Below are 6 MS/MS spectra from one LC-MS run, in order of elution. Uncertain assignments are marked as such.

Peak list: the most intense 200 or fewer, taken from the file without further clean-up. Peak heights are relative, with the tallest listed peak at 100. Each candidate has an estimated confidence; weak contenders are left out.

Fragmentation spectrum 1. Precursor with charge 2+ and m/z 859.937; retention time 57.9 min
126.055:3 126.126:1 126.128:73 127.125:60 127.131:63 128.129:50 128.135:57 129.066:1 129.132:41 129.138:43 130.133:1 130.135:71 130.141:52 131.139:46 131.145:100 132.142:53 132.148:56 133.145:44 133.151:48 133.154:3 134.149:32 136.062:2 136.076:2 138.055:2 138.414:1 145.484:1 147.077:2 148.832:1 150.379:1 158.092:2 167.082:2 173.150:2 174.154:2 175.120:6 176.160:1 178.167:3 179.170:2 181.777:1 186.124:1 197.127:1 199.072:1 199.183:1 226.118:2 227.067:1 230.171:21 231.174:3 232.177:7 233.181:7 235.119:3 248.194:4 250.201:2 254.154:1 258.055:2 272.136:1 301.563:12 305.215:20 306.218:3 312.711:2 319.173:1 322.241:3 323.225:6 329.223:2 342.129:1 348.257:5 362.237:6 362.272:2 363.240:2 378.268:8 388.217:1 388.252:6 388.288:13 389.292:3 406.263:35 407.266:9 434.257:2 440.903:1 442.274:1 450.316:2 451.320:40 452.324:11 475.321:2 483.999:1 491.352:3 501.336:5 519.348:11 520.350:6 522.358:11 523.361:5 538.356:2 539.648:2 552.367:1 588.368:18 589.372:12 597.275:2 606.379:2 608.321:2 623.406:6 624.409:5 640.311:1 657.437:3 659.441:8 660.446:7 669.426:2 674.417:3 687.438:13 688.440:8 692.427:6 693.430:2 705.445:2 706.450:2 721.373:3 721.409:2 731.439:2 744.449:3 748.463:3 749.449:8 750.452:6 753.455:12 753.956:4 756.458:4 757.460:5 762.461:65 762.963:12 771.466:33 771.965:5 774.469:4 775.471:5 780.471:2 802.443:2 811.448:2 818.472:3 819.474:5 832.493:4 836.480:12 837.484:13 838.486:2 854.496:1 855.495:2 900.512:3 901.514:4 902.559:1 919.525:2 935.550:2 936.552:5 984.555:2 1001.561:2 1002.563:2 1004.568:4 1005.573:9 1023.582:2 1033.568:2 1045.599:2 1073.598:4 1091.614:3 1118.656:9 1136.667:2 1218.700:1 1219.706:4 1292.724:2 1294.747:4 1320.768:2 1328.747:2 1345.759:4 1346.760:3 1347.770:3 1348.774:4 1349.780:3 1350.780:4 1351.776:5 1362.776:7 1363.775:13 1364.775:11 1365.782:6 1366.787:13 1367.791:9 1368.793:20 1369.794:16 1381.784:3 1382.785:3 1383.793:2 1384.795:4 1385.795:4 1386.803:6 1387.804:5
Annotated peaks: [(451.32, "y_1 +K(+304.21)"), (522.36, "y_2 +A"), (623.41, "y_3 +T"), (406.26, "b_1 +(+304.21)-T"), (519.35, "b_2 +I"), (606.38, "y_3-NH3"), (692.43, "y_4-H3PO4"), (749.45, "y_5-H3PO4"), (836.48, "y_6-H3PO4"), (935.55, "y_7-H3PO4"), (608.32, "y_9-H3PO4 2+"), (501.34, "b_2-H2O"), (588.37, "b_3-H3PO4"), (687.44, "b_4-H3PO4"), (774.47, "b_5-H3PO4"), (378.27, "a_1"), (491.35, "a_2"), (305.22, "tag ion"), (126.13, "reporter"), (126.13, "reporter"), (127.13, "reporter"), (127.13, "reporter"), (128.13, "reporter"), (128.14, "reporter"), (129.13, "reporter"), (129.14, "reporter"), (130.13, "reporter"), (130.14, "reporter"), (130.14, "reporter"), (131.14, "reporter"), (131.15, "reporter"), (132.14, "reporter"), (132.15, "reporter"), (133.15, "reporter"), (133.15, "reporter"), (133.15, "reporter"), (134.15, "reporter"), (306.22, "tag ion iso1"), (407.27, "b_1 iso1"), (452.32, "y_1 iso1"), (520.35, "b_2 iso1"), (523.36, "y_2 iso1"), (589.37, "b_3-H3PO4 iso1"), (624.41, "y_3 iso1"), (688.44, "b_4-H3PO4 iso1"), (693.43, "y_4-H3PO4 iso1"), (750.45, "y_5-H3PO4 iso1")]
Ranking:
- (+304.21)-TIS(+79.97)VSGS(+79.97)TAK(+304.21): confident

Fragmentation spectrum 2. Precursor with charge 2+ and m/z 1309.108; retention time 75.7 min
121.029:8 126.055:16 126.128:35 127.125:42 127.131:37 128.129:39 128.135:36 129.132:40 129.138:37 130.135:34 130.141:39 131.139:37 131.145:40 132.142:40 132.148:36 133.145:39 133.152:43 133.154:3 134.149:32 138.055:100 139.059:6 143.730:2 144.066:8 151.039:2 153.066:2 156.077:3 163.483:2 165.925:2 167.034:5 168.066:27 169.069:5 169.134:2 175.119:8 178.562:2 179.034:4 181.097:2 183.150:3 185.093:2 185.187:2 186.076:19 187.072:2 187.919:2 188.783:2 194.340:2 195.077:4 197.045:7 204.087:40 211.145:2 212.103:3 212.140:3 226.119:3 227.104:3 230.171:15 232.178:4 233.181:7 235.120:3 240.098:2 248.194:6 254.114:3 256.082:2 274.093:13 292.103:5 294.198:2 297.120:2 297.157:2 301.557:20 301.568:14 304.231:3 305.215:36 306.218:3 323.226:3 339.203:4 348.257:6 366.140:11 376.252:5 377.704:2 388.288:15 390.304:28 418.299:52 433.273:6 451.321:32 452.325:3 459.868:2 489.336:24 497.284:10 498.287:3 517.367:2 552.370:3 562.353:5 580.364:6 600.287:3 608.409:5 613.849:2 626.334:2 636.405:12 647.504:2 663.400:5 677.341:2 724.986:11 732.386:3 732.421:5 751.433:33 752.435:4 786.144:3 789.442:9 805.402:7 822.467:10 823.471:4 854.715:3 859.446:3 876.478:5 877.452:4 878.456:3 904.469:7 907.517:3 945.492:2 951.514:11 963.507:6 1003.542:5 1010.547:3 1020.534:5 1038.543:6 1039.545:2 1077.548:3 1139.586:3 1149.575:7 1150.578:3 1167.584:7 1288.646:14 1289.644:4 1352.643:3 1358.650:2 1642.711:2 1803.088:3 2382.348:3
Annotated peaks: [(451.32, "y_1 +K(+304.21)"), (580.36, "y_2 +E"), (418.30, "b_1 +(+304.21)-I"), (489.34, "b_2 +A"), (636.41, "b_3 +F"), (751.43, "b_4 +D"), (822.47, "b_5 +A"), (951.51, "b_6 +E"), (1038.54, "b_7 +S"), (1167.58, "b_8 +E"), (562.35, "y_2-H2O"), (663.40, "y_3-CH4SO"), (1352.64, "y_10-H3PO4"), (1020.53, "b_7-H2O"), (1149.58, "b_8-H2O"), (390.30, "a_1"), (608.41, "a_3"), (1010.55, "a_7"), (1139.59, "a_8"), (305.22, "tag ion"), (126.13, "reporter"), (127.13, "reporter"), (127.13, "reporter"), (128.13, "reporter"), (128.14, "reporter"), (129.13, "reporter"), (129.14, "reporter"), (130.14, "reporter"), (130.14, "reporter"), (131.14, "reporter"), (131.15, "reporter"), (132.14, "reporter"), (132.15, "reporter"), (133.15, "reporter"), (133.15, "reporter"), (133.15, "reporter"), (134.15, "reporter"), (306.22, "tag ion iso1"), (452.33, "y_1 iso1"), (752.44, "b_4 iso1"), (823.47, "b_5 iso1"), (1039.55, "b_7 iso1"), (1150.58, "b_8-H2O iso1")]
Ranking:
- (+304.21)-IAFDAESEPNNSSGS(+79.97)M(+15.99)EK(+304.21): tentative
- (+304.21)-IAFDAESEPNNSS(+79.97)GSM(+15.99)EK(+304.21): doubtful
- (+304.21)-IAFDAESEPNNS(+79.97)SGSM(+15.99)EK(+304.21): doubtful

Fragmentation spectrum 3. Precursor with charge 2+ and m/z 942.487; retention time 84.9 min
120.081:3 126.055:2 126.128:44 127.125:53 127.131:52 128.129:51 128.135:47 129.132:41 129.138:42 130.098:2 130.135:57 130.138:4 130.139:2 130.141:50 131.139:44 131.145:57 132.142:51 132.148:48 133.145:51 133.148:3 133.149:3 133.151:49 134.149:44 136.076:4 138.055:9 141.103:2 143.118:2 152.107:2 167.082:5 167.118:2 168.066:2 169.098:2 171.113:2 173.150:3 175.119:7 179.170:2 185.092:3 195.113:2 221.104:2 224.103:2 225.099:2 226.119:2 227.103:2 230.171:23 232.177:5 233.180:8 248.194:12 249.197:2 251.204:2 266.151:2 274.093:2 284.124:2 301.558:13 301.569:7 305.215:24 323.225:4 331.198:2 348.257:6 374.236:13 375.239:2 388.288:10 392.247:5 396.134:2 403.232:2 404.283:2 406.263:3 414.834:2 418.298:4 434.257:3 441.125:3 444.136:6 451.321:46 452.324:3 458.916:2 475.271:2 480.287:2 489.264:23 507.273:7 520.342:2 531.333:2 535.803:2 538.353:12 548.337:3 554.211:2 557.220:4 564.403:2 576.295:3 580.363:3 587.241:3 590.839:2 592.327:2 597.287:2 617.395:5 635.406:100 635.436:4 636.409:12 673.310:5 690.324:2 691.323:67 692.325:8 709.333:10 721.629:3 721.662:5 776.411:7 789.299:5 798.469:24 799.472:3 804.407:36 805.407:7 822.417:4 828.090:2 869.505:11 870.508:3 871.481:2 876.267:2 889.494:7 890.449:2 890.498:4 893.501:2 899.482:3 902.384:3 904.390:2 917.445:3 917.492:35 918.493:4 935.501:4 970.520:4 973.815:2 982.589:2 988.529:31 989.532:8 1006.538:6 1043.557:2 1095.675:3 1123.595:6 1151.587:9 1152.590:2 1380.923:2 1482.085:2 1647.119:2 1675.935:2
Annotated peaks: [(451.32, "y_1 +K(+304.21)"), (538.35, "y_2 +S"), (635.41, "y_3 +P"), (798.47, "y_4 +Y"), (869.51, "y_5 +A"), (982.59, "y_6 +I"), (1095.68, "y_7 +L"), (548.34, "y_7 2+"), (392.25, "b_1 +(+304.21)-S"), (507.27, "b_2 +D"), (789.30, "b_4 +S(+79.97)D"), (902.38, "b_5 +L"), (520.34, "y_2-H2O"), (617.40, "y_3-H2O"), (489.26, "b_2-H2O"), (576.30, "b_3-H3PO4"), (691.32, "b_4-H3PO4"), (804.41, "b_5-H3PO4"), (917.49, "b_6-H3PO4"), (988.53, "b_7-H3PO4"), (1151.59, "b_8-H3PO4"), (893.50, "precursor-H3PO4 2+"), (167.08, "PS-H2O internal"), (185.09, "PS internal"), (136.08, "Imm-Y"), (305.22, "tag ion"), (126.13, "reporter"), (127.13, "reporter"), (127.13, "reporter"), (128.13, "reporter"), (128.14, "reporter"), (129.13, "reporter"), (129.14, "reporter"), (130.14, "reporter"), (130.14, "reporter"), (130.14, "reporter"), (130.14, "reporter"), (131.14, "reporter"), (131.15, "reporter"), (132.14, "reporter"), (132.15, "reporter"), (133.15, "reporter"), (133.15, "reporter"), (133.15, "reporter"), (133.15, "reporter"), (134.15, "reporter"), (452.32, "y_1 iso1"), (636.41, "y_3 iso1"), (692.33, "b_4-H3PO4 iso1"), (799.47, "y_4 iso1"), (805.41, "b_5-H3PO4 iso1"), (870.51, "y_5 iso1"), (918.49, "b_6-H3PO4 iso1"), (989.53, "b_7-H3PO4 iso1"), (1152.59, "b_8-H3PO4 iso1")]
Ranking:
- (+304.21)-SDS(+79.97)DLIAYPSK(+304.21): fairly confident
- (+304.21)-S(+79.97)DSDLIAYPSK(+304.21): doubtful

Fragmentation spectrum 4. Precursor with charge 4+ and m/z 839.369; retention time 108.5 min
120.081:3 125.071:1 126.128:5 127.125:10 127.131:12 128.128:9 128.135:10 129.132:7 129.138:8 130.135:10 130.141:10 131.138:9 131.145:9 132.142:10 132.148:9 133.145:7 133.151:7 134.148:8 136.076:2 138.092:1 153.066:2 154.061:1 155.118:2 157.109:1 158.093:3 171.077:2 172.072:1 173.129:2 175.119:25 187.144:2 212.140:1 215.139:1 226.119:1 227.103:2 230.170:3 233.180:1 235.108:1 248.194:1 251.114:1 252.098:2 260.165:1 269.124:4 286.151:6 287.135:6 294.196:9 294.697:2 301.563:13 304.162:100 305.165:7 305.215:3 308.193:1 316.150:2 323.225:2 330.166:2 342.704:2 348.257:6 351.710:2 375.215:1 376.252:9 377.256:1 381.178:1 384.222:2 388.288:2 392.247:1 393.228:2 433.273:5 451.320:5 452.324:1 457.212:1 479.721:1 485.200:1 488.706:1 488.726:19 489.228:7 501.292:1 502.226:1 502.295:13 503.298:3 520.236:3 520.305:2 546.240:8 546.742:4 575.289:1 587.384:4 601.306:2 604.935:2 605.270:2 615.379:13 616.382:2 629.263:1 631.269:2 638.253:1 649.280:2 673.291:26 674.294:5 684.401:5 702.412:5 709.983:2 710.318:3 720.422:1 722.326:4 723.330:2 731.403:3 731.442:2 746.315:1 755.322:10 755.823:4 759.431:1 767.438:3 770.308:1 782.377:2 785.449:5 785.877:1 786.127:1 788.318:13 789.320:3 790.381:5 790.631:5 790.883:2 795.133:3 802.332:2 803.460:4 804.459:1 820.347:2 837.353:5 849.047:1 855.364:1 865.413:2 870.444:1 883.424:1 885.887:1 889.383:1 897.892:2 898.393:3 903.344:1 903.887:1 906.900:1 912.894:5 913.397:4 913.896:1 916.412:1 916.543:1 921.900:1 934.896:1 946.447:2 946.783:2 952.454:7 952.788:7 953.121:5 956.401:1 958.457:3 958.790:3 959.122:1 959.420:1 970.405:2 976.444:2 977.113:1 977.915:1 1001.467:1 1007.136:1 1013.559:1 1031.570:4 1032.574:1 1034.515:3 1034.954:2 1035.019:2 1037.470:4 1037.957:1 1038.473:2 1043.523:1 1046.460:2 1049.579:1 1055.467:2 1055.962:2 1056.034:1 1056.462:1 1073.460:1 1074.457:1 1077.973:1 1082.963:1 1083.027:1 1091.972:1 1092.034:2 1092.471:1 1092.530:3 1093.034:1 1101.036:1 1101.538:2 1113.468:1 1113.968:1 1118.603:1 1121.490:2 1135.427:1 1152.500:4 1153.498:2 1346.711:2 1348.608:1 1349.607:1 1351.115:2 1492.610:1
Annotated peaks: [(175.12, "y_1 +R"), (304.16, "y_2 +E"), (520.24, "y_4 +TD"), (649.28, "y_5 +E"), (976.44, "y_8 +GNR"), (488.73, "y_8 2+"), (546.24, "y_9 2+ +D"), (1113.47, "y_18 2+"), (376.25, "b_1 +(+304.21)-A"), (433.27, "b_2 +G"), (157.11, "y_1-H2O"), (158.09, "y_1-NH3"), (286.15, "y_2-H2O"), (287.14, "y_2-NH3"), (502.23, "y_4-H2O"), (631.27, "y_5-H2O"), (959.42, "y_8-NH3"), (479.72, "y_8-H2O 2+"), (1073.46, "y_9-H2O"), (906.90, "y_15-H3PO4 2+"), (502.30, "b_3-H3PO4"), (615.38, "b_4-H3PO4"), (702.41, "b_5-H3PO4"), (782.38, "b_5-H2O"), (803.46, "b_6-H3PO4"), (883.42, "b_6-H2O"), (916.54, "b_7-H3PO4"), (1031.57, "b_8-H3PO4"), (1118.60, "b_9-H3PO4"), (1346.71, "b_11-H3PO4"), (348.26, "a_1"), (172.07, "GN internal"), (187.14, "TL-CO internal"), (215.14, "TL internal"), (316.15, "LDS internal"), (330.17, "TLD internal"), (375.22, "FAR internal"), (457.21, "GNRE internal"), (120.08, "Imm-F"), (136.08, "Imm-Y"), (305.22, "tag ion"), (126.13, "reporter"), (127.13, "reporter"), (127.13, "reporter"), (128.13, "reporter"), (128.14, "reporter"), (129.13, "reporter"), (129.14, "reporter"), (130.14, "reporter"), (130.14, "reporter"), (131.14, "reporter"), (131.15, "reporter"), (132.14, "reporter"), (132.15, "reporter"), (133.15, "reporter"), (133.15, "reporter"), (134.15, "reporter"), (305.17, "y_2 iso1"), (377.26, "b_1 iso1"), (489.23, "y_8 2+ iso1"), (503.30, "b_3-H3PO4 iso1"), (546.74, "y_9 2+ iso1"), (616.38, "b_4-H3PO4 iso1"), (804.46, "b_6-H3PO4 iso1"), (1032.57, "b_8-H3PO4 iso1"), (1074.46, "y_9-H2O iso1"), (1113.97, "y_18 2+ iso1")]
Ranking:
- (+304.21)-AGS(+79.97)ISTLDSLDFARYS(+79.97)DDGNRETDER: tentative
- (+304.21)-AGS(+79.97)ISTLDSLDFARY(+79.97)SDDGNRETDER: doubtful
- (+304.21)-AGSIS(+79.97)TLDSLDFARYS(+79.97)DDGNRETDER: doubtful
- (+304.21)-AGS(+79.97)ISTLDS(+79.97)LDFARYSDDGNRETDER: doubtful

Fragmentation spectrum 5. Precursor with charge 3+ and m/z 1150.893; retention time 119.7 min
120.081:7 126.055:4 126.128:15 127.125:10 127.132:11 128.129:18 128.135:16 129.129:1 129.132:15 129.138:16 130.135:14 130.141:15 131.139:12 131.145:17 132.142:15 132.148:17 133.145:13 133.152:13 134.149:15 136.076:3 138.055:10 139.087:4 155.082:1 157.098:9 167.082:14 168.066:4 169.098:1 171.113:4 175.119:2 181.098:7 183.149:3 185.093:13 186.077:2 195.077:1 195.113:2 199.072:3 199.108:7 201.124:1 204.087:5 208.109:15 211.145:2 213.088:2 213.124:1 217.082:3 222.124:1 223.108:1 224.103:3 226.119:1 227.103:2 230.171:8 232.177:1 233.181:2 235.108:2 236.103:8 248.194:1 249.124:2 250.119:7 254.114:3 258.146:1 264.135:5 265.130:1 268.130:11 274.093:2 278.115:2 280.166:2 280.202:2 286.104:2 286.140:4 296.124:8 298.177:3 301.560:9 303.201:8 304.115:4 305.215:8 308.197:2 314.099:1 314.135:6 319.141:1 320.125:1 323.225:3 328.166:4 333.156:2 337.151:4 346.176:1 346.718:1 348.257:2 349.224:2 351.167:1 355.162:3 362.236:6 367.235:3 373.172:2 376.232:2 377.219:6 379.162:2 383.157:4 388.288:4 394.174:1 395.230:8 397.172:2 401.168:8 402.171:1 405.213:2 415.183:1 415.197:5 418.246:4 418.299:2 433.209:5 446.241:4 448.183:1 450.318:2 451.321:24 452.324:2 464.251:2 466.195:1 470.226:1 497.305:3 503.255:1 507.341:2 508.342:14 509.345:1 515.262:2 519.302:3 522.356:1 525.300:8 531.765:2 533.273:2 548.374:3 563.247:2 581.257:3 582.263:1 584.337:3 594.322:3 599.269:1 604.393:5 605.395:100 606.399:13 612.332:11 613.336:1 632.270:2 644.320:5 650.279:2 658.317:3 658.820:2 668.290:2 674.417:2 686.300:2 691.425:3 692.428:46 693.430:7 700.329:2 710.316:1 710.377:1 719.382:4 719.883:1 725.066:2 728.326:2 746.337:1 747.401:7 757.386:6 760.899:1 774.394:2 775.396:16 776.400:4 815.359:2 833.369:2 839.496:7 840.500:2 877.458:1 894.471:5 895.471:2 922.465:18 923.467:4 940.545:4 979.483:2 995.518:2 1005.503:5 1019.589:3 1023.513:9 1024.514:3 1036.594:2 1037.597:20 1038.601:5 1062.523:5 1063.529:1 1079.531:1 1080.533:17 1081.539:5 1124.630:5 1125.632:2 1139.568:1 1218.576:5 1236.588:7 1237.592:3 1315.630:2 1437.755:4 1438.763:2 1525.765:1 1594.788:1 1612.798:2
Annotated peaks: [(451.32, "y_1 +K(+304.21)"), (508.34, "y_2 +G"), (605.40, "y_3 +P"), (303.20, "y_3 2+"), (692.43, "y_4 +S"), (346.72, "y_4 2+"), (839.50, "y_5 +F"), (940.55, "y_6 +T"), (1037.60, "y_7 +P"), (519.30, "y_7 2+"), (1124.63, "y_8 +S"), (1437.76, "y_11 +PSE"), (719.38, "y_11 2+"), (362.24, "b_1 +(+304.21)-G"), (525.30, "b_2 +Y"), (612.33, "b_3 +S"), (775.40, "b_4 +Y"), (922.47, "b_5 +F"), (1023.51, "b_6 +T"), (1080.53, "b_7 +G"), (674.42, "y_4-H2O"), (1019.59, "y_7-H2O"), (710.38, "y_11-H2O 2+"), (760.90, "y_12-H2O 2+"), (594.32, "b_3-H2O"), (757.39, "b_4-H2O"), (1005.50, "b_6-H2O"), (1062.52, "b_7-H2O"), (1236.59, "b_9-H3PO4"), (497.31, "a_2"), (584.34, "a_3"), (747.40, "a_4"), (894.47, "a_5"), (995.52, "a_6"), (155.08, "PG internal"), (157.10, "SP-CO internal"), (167.08, "SP-H2O internal"), (171.11, "TP-CO internal"), (181.10, "TP-H2O internal"), (183.15, "PL-CO internal"), (185.09, "SP internal"), (195.11, "PP internal"), (199.07, "SE-H2O internal"), (199.11, "TP internal"), (201.12, "LS internal"), (211.15, "PL internal"), (217.08, "SE internal"), (235.11, "FS internal"), (249.12, "FT internal"), (268.13, "PST-H2O internal"), (280.17, "PLS-H2O internal"), (286.10, "SES-H2O internal"), (286.14, "PST internal"), (296.12, "PSE-H2O internal"), (298.18, "PLS internal"), (304.12, "SES internal"), (308.20, "PPL internal"), (314.14, "PSE internal"), (328.17, "PTF-H2O internal"), (346.18, "PTF internal"), (373.17, "SPST internal"), (395.23, "PPLS internal"), (401.17, "PSES internal"), (415.18, "TPSE internal"), (433.21, "SPTF internal"), (470.23, "PSTPS internal"), (599.27, "PSTPSE internal"), (120.08, "Imm-F"), (136.08, "Imm-Y"), (305.22, "tag ion"), (126.13, "reporter"), (127.13, "reporter"), (127.13, "reporter"), (128.13, "reporter"), (128.14, "reporter"), (129.13, "reporter"), (129.13, "reporter"), (129.14, "reporter"), (130.14, "reporter"), (130.14, "reporter"), (131.14, "reporter"), (131.15, "reporter"), (132.14, "reporter"), (132.15, "reporter"), (133.15, "reporter"), (133.15, "reporter"), (134.15, "reporter"), (402.17, "PSES internal iso1"), (452.32, "y_1 iso1"), (509.35, "y_2 iso1"), (606.40, "y_3 iso1"), (613.34, "b_3 iso1"), (693.43, "y_4 iso1"), (719.88, "y_11 2+ iso1"), (776.40, "b_4 iso1"), (840.50, "y_5 iso1"), (895.47, "a_5 iso1"), (923.47, "b_5 iso1"), (1024.51, "b_6 iso1"), (1038.60, "y_7 iso1"), (1063.53, "b_7-H2O iso1"), (1081.54, "b_7 iso1"), (1125.63, "y_8 iso1"), (1237.59, "b_9-H3PO4 iso1"), (1438.76, "y_11 iso1")]
Ranking:
- (+304.21)-GYSYFTGSS(+79.97)PPLSPSTPSESPTFSPGK(+304.21): tentative
- (+304.21)-GYSYFTGSSPPLS(+79.97)PSTPSESPTFSPGK(+304.21): doubtful
- (+304.21)-GYSYFTGS(+79.97)SPPLSPSTPSESPTFSPGK(+304.21): doubtful
- (+304.21)-GYSYFTGSSPPLSPST(+79.97)PSESPTFSPGK(+304.21): doubtful

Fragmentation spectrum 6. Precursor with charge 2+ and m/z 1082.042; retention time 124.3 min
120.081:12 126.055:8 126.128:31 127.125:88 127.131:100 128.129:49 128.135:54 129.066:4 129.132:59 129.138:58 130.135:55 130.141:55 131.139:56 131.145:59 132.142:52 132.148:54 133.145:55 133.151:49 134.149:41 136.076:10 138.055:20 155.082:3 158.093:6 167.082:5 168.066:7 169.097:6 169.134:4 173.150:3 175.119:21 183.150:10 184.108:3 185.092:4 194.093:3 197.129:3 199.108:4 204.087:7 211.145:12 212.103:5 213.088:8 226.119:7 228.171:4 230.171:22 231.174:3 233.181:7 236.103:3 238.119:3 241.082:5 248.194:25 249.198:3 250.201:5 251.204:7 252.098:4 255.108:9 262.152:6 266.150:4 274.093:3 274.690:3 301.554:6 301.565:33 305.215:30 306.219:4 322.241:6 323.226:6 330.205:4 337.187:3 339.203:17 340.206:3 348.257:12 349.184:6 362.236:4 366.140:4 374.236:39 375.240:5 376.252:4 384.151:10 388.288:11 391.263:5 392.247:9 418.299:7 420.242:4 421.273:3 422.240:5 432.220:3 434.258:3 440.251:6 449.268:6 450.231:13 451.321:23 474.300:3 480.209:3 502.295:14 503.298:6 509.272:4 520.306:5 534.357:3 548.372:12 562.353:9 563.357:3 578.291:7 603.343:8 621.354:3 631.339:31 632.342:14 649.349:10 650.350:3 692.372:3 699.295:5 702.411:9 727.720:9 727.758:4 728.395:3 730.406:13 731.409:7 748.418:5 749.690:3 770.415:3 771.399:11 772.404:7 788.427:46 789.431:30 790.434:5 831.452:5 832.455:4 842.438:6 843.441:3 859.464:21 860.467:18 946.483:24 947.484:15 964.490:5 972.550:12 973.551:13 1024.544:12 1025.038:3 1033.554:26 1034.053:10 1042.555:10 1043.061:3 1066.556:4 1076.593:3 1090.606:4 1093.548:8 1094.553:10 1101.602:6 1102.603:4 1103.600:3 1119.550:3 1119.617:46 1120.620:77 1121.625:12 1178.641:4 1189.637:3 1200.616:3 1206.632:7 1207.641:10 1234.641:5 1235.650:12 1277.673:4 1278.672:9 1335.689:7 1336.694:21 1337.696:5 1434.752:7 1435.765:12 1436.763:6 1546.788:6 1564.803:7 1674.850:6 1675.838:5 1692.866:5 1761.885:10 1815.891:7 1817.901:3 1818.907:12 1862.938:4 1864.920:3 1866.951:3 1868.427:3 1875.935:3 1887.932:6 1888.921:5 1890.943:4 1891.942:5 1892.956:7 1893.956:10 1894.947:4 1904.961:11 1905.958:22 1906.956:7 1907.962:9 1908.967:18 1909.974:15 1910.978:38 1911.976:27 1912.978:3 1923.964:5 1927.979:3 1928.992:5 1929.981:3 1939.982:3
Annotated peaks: [(175.12, "y_1 +R"), (262.15, "y_2 +S"), (349.18, "y_3 +S"), (450.23, "y_4 +T"), (578.29, "y_5 +Q"), (788.43, "y_7 +PL"), (859.46, "y_8 +A"), (972.55, "y_9 +L"), (1119.62, "y_10 +F"), (1234.64, "y_11 +D"), (1335.69, "y_12 +T"), (1434.75, "y_13 +V"), (158.09, "y_1-NH3"), (432.22, "y_4-H2O"), (770.42, "y_7-H2O"), (771.40, "y_7-NH3"), (842.44, "y_8-NH3"), (1101.60, "y_10-H2O"), (1546.79, "y_14-NH3"), (1674.85, "y_15-NH3"), (502.30, "b_2-H3PO4"), (631.34, "b_3-H3PO4"), (730.41, "b_4-H3PO4"), (831.45, "b_5-H3PO4"), (946.48, "b_6-H3PO4"), (1093.55, "b_7-H3PO4"), (1206.63, "b_8-H3PO4"), (1277.67, "b_9-H3PO4"), (339.20, "PLQ internal"), (440.25, "PLQT internal"), (120.08, "Imm-F"), (305.22, "tag ion"), (126.13, "reporter"), (127.13, "reporter"), (127.13, "reporter"), (128.13, "reporter"), (128.14, "reporter"), (129.13, "reporter"), (129.14, "reporter"), (130.14, "reporter"), (130.14, "reporter"), (131.14, "reporter"), (131.15, "reporter"), (132.14, "reporter"), (132.15, "reporter"), (133.15, "reporter"), (133.15, "reporter"), (134.15, "reporter"), (306.22, "tag ion iso1"), (340.21, "PLQ internal iso1"), (503.30, "b_2-H3PO4 iso1"), (632.34, "b_3-H3PO4 iso1"), (731.41, "b_4-H3PO4 iso1"), (772.40, "y_7-NH3 iso1"), (789.43, "y_7 iso1"), (790.43, "y_7 iso2"), (832.46, "b_5-H3PO4 iso1"), (843.44, "y_8-NH3 iso1"), (860.47, "y_8 iso1"), (947.48, "b_6-H3PO4 iso1"), (973.55, "y_9 iso1"), (1094.55, "b_7-H3PO4 iso1"), (1102.60, "y_10-H2O iso1"), (1103.60, "y_10-H2O iso2"), (1207.64, "b_8-H3PO4 iso1"), (1435.77, "y_13 iso1"), (1436.76, "y_13 iso2")]
Ranking:
- (+304.21)-S(+79.97)QEVTDFLAPLQTSSR: leaning
- (+304.21)-SQEVT(+79.97)DFLAPLQTSSR: doubtful

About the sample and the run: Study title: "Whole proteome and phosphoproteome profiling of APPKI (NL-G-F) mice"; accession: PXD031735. The biological source of the sample is Mus musculus. Sample details: material: brain. Enzyme: trypsin. Fragmentation: HCD; instrument: Q Exactive HF.